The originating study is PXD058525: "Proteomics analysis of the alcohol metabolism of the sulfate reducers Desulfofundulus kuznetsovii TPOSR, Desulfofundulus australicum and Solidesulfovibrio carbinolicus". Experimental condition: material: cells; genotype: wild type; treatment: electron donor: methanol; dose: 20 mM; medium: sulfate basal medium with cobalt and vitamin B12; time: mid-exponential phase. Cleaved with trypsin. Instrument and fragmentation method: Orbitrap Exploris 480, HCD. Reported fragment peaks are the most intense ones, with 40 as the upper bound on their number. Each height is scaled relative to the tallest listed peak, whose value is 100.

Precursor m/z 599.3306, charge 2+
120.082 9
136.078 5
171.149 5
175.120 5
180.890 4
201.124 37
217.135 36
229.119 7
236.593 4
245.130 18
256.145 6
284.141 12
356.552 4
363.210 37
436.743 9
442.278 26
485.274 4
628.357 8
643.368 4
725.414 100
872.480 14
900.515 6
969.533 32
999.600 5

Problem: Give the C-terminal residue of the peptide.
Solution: R, arginine.

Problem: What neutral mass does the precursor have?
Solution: 1196.647 Da, i.e. (m/z − 1.00728) × 2.

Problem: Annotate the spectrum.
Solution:
y1+: 175.12
y4+: 442.28
y5+: 628.36
y6+: 725.41
y6++: 363.21
y7+: 872.48
y7++: 436.74
y8+: 969.53
y8++: 485.27
b2+: 229.12
a2+: 201.12
internal-PF-CO: 217.14
internal-PF: 245.13
internal-PW-CO: 256.15
internal-PW: 284.14
imm(F): 120.08

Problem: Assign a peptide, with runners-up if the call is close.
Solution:
- DIPFPWPVAR | high

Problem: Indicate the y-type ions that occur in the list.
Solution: y1, y4, y5, y6, y7 and y8.

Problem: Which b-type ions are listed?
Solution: b2.

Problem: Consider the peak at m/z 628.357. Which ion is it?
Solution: That peak, m/z 628.357, is y5+: the last 5 residues (WPVAR), charge 1+.